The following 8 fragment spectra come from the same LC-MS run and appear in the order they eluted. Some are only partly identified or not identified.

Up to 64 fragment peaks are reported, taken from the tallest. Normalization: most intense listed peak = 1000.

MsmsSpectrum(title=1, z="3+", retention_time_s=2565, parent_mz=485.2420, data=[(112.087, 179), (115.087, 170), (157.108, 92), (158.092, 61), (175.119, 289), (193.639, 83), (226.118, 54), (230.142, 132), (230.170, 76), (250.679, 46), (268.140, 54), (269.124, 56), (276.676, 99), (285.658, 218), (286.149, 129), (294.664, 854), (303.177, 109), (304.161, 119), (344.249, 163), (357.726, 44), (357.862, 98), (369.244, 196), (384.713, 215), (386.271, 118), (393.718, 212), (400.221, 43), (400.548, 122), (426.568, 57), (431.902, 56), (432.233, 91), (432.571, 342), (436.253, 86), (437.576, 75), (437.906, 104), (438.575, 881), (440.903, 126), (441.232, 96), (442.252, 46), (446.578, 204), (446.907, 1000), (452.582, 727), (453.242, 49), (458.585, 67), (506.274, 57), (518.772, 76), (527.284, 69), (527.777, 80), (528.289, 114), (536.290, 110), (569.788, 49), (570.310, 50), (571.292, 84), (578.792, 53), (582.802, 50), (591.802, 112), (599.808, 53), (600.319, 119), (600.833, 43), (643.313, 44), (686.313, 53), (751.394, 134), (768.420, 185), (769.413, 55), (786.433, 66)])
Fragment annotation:
- 175.119: y1
- 303.177: y2
- 230.142: y3++
- 294.664: y4++
- 386.271: b1
- 193.639: b1++
- 157.108: y1-H2O
- 158.092: y1-NH3
- 286.149: y2-NH3
- 442.252: y3-NH3
- 570.310: y4-H2O
- 571.292: y4-NH3
- 285.658: y4-H2O++
- 276.676: b3-H3PO4++
- 768.420: b5-H3PO4
- 384.713: b5-H3PO4++
- 527.284: b7-H3PO4++
- 452.582: p-H3PO4+++
- 112.087: imm(R-NH3)
- 230.170: whole tag
Best candidate: [TMT6plex]-RPS[Phospho]TDERQR
Probability: 0.90
Other possibilities: [TMT6plex]-RPST[Phospho]DERQR (0.10)
Positional isomers that this scan does not fully resolve.
Formula: C52[13C]4H98N20[15N]O22P | Calculated mass: 1452.7037 Da

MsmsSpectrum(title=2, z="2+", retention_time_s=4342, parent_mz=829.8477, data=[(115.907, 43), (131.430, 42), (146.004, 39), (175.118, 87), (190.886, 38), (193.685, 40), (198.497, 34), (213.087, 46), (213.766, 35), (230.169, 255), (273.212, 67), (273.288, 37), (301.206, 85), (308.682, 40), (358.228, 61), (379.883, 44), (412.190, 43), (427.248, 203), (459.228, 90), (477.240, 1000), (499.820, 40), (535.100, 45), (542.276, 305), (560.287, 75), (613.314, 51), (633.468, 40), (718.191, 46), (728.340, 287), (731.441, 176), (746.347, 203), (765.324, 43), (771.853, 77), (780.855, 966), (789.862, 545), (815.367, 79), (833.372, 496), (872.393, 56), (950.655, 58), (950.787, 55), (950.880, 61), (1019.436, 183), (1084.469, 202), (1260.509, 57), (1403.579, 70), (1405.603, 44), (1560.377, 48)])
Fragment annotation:
- 175.118: y1
- 477.240: y5
- 746.347: y8
- 833.372: y9
- 1019.436: y11
- 301.206: b1
- 358.228: b2
- 459.228: y5-H2O
- 1260.509: y14-H3PO4
- 427.248: b3-H3PO4
- 542.276: b4-H3PO4
- 613.314: b5-H3PO4
- 728.340: b6-H3PO4
- 815.367: b7-H3PO4
- 872.393: b8-H3PO4
- 1084.469: b10-H3PO4
- 273.212: a1
- 780.855: p-H3PO4++
- 213.087: PD internal
- 230.169: whole tag
Best candidate: [TMT6plex]-AGS[Phospho]DADSGPDGSASR
Probability: 0.99
Other possibilities: none found
Formula: C58[13C]4H101N19[15N]O31P | Calculated mass: 1657.6784 Da

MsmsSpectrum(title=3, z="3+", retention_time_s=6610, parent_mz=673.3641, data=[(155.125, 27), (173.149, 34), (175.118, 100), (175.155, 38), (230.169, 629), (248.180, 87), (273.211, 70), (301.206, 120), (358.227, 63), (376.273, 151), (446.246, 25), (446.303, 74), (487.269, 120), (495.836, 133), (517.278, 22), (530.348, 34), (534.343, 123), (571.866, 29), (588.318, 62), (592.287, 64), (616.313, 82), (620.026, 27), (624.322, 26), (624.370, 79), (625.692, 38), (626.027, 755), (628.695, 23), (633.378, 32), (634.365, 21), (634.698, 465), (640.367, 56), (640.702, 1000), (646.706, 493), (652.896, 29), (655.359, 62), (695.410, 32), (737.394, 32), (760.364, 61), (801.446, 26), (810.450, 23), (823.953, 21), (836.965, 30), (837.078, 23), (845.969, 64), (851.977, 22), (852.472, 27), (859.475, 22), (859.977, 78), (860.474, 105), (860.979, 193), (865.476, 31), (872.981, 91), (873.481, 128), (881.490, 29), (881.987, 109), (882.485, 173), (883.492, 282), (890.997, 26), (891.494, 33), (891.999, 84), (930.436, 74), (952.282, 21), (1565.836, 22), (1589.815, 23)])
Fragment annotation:
- 376.273: y1
- 534.343: y3
- 446.303: y4++
- 495.836: y5++
- 301.206: b1
- 358.227: b2
- 487.269: b3
- 616.313: b4
- 760.364: b6
- 530.348: y6-H3PO4++
- 652.896: y9-H3PO4++
- 810.450: y12-H3PO4++
- 930.436: b8-H3PO4
- 737.394: b11-H3PO4++
- 273.211: a1
- 588.318: a4
- 640.702: p-H3PO4+++
- 230.169: whole tag
Best candidate: [TMT6plex]-AGEEGSTS[Phospho]VK[TMT6plex]SAK[TMT6plex]
Probability: 0.95
Other possibilities: none found
Formula: C74[13C]12H148N18[15N]3O31P | Calculated mass: 2017.0701 Da

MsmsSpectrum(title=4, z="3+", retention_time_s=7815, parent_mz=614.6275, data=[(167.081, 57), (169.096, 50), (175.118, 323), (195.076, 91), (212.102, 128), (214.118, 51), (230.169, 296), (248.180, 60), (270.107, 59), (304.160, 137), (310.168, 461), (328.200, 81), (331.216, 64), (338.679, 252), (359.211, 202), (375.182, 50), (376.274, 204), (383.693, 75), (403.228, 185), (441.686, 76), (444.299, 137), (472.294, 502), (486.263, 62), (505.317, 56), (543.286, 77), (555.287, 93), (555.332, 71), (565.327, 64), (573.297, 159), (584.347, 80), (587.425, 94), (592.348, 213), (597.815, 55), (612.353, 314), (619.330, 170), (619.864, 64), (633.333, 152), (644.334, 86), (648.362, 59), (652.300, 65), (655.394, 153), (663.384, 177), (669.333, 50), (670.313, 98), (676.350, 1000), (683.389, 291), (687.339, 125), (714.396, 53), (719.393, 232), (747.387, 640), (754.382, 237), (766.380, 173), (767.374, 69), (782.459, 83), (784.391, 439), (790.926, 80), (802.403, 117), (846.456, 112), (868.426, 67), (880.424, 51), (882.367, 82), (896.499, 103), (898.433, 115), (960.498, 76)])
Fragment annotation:
- 175.118: y1
- 304.160: y2
- 403.228: y3
- 882.367: y7
- 441.686: y7++
- 359.211: b1
- 472.294: b2
- 619.330: b3
- 676.350: b4
- 747.387: b5
- 846.456: b6
- 960.498: b7
- 486.263: y4-H3PO4
- 573.297: y5-H3PO4
- 687.339: y6-H3PO4
- 784.391: y7-H3PO4
- 898.433: y8-H3PO4
- 555.332: b3-CH4SO
- 612.353: b4-CH4SO
- 683.389: b5-CH4SO
- 782.459: b6-CH4SO
- 896.499: b7-CH4SO
- 331.216: a1
- 444.299: a2
- 719.393: a5
- 212.102: NP internal
- 214.118: VN internal
- 230.169: whole tag
Best candidate: [TMT6plex]-EIM[Oxidation]GAVNPNST[Phospho]VER
Probability: 0.80
Other possibilities: [TMT6plex]-EIM[Oxidation]GAVNPNS[Phospho]TVER (0.15)
Positional isomers that this scan does not fully resolve.

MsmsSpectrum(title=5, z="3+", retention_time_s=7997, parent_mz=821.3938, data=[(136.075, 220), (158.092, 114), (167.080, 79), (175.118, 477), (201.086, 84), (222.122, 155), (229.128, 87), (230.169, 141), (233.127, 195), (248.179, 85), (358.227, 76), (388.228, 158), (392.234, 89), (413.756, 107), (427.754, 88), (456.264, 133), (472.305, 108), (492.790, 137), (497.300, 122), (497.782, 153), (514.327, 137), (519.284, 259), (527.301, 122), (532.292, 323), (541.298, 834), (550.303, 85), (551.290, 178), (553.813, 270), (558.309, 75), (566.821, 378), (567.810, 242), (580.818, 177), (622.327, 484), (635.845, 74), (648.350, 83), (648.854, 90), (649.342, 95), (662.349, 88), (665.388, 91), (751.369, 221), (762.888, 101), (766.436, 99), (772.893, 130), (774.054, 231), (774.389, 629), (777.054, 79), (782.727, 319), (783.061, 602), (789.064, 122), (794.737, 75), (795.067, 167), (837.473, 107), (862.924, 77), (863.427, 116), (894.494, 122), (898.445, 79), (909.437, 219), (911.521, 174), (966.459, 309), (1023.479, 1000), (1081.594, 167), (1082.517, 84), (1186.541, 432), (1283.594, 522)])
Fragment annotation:
- 175.118: y1
- 388.228: y4
- 551.290: y5
- 622.327: y6
- 751.369: y7
- 909.437: y9
- 966.459: y10
- 1023.479: y11
- 1186.541: y12
- 1283.594: y13
- 358.227: b1
- 514.327: b2
- 392.234: b5++
- 427.754: b6++
- 911.521: b7
- 456.264: b7++
- 158.092: y1-NH3
- 229.128: y2-NH3
- 497.300: b2-NH3
- 665.388: b4-NH3
- 766.436: b5-NH3
- 837.473: b6-NH3
- 894.494: b7-NH3
- 497.782: b8-H3PO4++
- 1081.594: b9-H3PO4
- 541.298: b9-H3PO4++
- 201.086: AE internal
- 136.075: imm(Y)
- 230.169: whole tag
Best candidate: [TMT6plex]-QRPATAGT[Phospho]SPYGGSAEAYAAAR
Probability: 0.60
Other possibilities: [TMT6plex]-QRPATAGTS[Phospho]PYGGSAEAYAAAR (0.35)
Positional isomers that this scan does not fully resolve.

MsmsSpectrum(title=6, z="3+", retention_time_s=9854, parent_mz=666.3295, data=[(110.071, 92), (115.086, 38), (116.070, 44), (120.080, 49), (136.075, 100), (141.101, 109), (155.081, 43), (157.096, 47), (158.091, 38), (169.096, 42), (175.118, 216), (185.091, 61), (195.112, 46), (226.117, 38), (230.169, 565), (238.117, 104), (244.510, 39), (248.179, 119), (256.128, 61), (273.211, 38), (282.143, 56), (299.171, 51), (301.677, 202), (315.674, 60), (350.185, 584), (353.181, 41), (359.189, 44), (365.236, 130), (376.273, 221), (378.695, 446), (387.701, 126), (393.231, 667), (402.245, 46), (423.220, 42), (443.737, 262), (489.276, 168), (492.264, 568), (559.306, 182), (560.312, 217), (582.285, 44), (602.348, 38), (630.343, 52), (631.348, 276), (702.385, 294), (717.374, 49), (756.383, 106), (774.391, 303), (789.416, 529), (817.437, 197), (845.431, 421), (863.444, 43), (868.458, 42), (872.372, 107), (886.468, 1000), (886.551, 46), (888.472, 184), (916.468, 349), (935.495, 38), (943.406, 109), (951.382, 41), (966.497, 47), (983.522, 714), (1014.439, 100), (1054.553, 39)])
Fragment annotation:
- 175.118: y1
- 402.245: y4
- 489.276: y5
- 560.312: y6
- 631.348: y7
- 702.385: y8
- 789.416: y9
- 886.468: y10
- 443.737: y10++
- 983.522: y11
- 492.264: y11++
- 1054.553: y12
- 393.231: b1
- 872.372: b6
- 943.406: b7
- 1014.439: b8
- 158.091: y1-NH3
- 868.458: y10-H2O
- 966.497: y11-NH3
- 559.306: b3-H3PO4
- 630.343: b4-H3PO4
- 717.374: b5-H3PO4
- 774.391: b6-H3PO4
- 845.431: b7-H3PO4
- 916.468: b8-H3PO4
- 365.236: a1
- 141.101: AP-CO internal
- 157.096: PS-CO internal
- 169.096: AP internal
- 185.091: PS internal
- 195.112: PP internal
- 238.117: PSA-H2O internal
- 256.128: PSA internal
- 282.143: PPS internal
- 353.181: APPS internal
- 136.075: imm(Y)
- 230.169: whole tag
Best candidate: [TMT6plex]-YPS[Phospho]ASGAAPPSAAASLGGR
Probability: 0.95
Other possibilities: none found
Formula: C80[13C]4H135N23[15N]O30P | Calculated mass: 1995.9618 Da

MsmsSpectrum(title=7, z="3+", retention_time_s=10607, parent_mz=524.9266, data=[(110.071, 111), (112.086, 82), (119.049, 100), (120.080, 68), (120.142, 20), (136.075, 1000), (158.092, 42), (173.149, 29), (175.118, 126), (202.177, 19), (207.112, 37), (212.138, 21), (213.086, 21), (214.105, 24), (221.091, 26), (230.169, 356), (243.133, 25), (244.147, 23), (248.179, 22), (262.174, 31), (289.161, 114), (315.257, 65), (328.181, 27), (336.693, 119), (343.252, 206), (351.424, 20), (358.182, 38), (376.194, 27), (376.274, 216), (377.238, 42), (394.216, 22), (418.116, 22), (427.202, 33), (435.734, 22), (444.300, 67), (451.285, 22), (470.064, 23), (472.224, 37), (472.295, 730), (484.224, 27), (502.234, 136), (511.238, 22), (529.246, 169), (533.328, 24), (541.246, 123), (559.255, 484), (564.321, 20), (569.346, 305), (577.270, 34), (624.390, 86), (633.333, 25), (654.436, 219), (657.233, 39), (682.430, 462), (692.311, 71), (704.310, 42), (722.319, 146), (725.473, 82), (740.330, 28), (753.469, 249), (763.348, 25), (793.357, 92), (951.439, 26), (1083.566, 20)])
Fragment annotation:
- 175.118: y1
- 289.161: y3
- 376.194: y4
- 657.233: y7
- 343.252: b1
- 472.295: b2
- 569.346: b3
- 682.430: b4
- 753.469: b5
- 158.092: y1-NH3
- 358.182: y4-H2O
- 502.234: y6-H3PO4
- 559.255: y7-H3PO4
- 722.319: y8-H3PO4
- 793.357: y9-H3PO4
- 315.257: a1
- 444.300: a2
- 654.436: a4
- 725.473: a5
- 221.091: YG internal
- 112.086: imm(R-NH3)
- 136.075: imm(Y)
- 230.169: whole tag
Best candidate: [TMT6plex]-LEPLAYGGS[Phospho]SGGR
Probability: 0.75
Other possibilities: [TMT6plex]-LEPLAYGGSS[Phospho]GGR (0.20)
Positional isomers that this scan does not fully resolve.

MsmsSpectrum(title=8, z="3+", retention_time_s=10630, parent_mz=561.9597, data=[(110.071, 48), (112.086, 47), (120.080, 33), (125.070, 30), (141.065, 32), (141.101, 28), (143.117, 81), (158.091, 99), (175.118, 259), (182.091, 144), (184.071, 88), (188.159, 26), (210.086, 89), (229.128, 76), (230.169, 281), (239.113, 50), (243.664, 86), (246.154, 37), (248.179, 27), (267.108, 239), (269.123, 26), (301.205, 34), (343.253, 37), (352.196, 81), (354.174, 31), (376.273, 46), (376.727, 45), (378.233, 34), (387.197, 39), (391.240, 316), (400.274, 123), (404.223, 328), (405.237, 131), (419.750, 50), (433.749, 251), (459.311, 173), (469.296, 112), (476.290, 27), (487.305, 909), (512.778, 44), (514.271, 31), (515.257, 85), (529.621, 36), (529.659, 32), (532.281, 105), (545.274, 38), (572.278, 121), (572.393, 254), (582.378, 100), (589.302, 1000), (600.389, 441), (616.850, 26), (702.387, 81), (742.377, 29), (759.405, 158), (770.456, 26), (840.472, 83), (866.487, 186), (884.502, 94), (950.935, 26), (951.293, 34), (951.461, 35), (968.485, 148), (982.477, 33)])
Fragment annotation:
- 175.118: y1
- 246.154: y2
- 404.223: y4
- 532.281: y5
- 589.302: y6
- 702.387: y7
- 759.405: y8
- 343.253: b1
- 400.274: b2
- 487.305: b3
- 600.389: b4
- 982.477: b8
- 158.091: y1-NH3
- 229.128: y2-NH3
- 387.197: y4-NH3
- 514.271: y5-H2O
- 515.257: y5-NH3
- 572.278: y6-NH3
- 742.377: y8-NH3
- 469.296: b3-H2O
- 582.378: b4-H2O
- 770.456: b6-H3PO4
- 884.502: b8-H3PO4
- 459.311: a3
- 572.393: a4
- 112.086: imm(R-NH3)
- 230.169: whole tag
Best candidate: [TMT6plex]-LGSITS[Phospho]GGLGQGTAR
Probability: 0.85
Other possibilities: [TMT6plex]-LGSIT[Phospho]SGGLGQGTAR (0.15)
Positional isomers that this scan does not fully resolve.
Formula: C64[13C]4H120N20[15N]O26P | Calculated mass: 1682.8556 Da

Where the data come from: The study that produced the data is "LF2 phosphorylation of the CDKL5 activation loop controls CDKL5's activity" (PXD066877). Taxonomy: Chlamydomonas reinhardtii. The study asks how the kinase CDKL5 (LF5) is activated by LF2 and how its loss changes cilia in Chlamydomonas. Purified flagella from wild type and lf5 mutant cells, along with CDKL5 mutant and rescued strains, were compared by TMT-labelled proteomics and phosphoproteomics. Each run holds a TMT mix of several strains. Enzyme: trypsin. Acquired with HCD fragmentation.